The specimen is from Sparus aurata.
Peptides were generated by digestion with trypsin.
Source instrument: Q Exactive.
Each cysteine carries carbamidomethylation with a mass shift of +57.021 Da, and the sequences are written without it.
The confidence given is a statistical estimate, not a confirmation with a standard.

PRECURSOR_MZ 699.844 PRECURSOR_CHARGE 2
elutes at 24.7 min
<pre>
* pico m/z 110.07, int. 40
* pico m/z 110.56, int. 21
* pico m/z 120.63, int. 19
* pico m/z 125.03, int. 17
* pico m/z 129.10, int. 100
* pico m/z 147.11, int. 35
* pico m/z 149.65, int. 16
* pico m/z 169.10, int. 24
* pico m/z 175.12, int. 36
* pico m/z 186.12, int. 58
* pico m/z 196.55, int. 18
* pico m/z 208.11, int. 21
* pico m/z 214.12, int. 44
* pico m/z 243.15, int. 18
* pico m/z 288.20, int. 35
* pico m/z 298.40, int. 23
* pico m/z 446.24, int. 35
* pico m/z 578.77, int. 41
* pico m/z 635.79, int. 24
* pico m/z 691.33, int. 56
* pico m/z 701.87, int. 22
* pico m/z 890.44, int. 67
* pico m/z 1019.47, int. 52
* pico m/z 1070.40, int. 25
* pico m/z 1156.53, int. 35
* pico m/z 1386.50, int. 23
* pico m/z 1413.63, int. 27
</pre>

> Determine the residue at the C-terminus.
Arginine, R.

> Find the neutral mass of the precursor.
From (m/z − 1.00728) × 2 we get 1397.673 Da.

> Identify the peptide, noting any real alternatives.
KNHENEVMELR - high

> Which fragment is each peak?
110.07 imm H
175.12 y1
243.15 b2
288.20 y2
578.77 y9²⁺
635.79 y10²⁺
691.33 prec-NH3²⁺
890.44 y7
1019.47 y8
1156.53 y9

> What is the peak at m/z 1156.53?
It is y9 at m/z 1156.53: the last 9 residues (HENEVMELR), charge 1+.

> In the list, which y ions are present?
y1, y2, y7, y8, y9 and y10.

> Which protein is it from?
Keratin 18a, tandem duplicate 1 (LOC115585319, A0A671U6B7), residues 216 to 226 (not unique: other genes encoding it, 1).